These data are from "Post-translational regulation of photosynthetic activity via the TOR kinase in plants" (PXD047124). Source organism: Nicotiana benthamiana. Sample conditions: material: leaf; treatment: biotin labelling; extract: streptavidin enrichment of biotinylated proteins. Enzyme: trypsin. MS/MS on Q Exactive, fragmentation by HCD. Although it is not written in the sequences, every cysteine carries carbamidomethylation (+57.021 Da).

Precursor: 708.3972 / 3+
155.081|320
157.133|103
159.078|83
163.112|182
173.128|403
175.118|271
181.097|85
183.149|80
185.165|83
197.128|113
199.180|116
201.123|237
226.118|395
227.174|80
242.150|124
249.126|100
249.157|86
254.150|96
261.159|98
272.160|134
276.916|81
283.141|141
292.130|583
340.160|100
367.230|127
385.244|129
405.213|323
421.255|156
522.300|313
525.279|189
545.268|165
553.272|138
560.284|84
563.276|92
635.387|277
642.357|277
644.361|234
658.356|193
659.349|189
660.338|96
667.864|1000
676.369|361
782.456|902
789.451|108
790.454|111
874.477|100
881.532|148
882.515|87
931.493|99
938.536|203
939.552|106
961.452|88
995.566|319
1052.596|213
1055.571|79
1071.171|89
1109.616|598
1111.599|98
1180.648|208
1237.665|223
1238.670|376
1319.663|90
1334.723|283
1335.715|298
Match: YQIISAIPGAGGGGVFLTFVR (90%)
Mods: none
Chemical formula: C100H155N25O26
Matched intensity: 70%
Backbone bonds with an ion: 15 of 20
From protein: Proteinase inhibitor (U3MY90)
Location: 60-80
Neutral mass: 2122.170 Da
Order not shown by the fragments: Y1-Q2, I4-A6, F19-V20
Peaks accounted for: 155.08 internal-PG, 159.08 internal-SA, 173.13 internal-IS-28, 175.12 y1, 199.18 internal-II-28, 201.12 internal-IS, 226.12 internal-PGA, 227.17 internal-II, 242.15 internal-QI, 254.15 internal-ISA-18, 261.16 internal-FL, 272.16 internal-ISA, 283.14 internal-PGAG, 292.13 b2, 340.16 internal-PGAGG, 385.24 internal-IISA, 405.21 b3, 421.26 y3, 522.30 y4, 635.39 y5, 658.36 b6-18, 667.86 y14^2+, 676.37 b6, 782.46 y6, 789.45 b7, 790.45 b7 isotope, 881.53 y7, 995.57 y9, 1052.60 y10, 1109.62 y11, 1180.65 y12, 1237.67 y13, 1334.72 y14, 1335.72 y14 isotope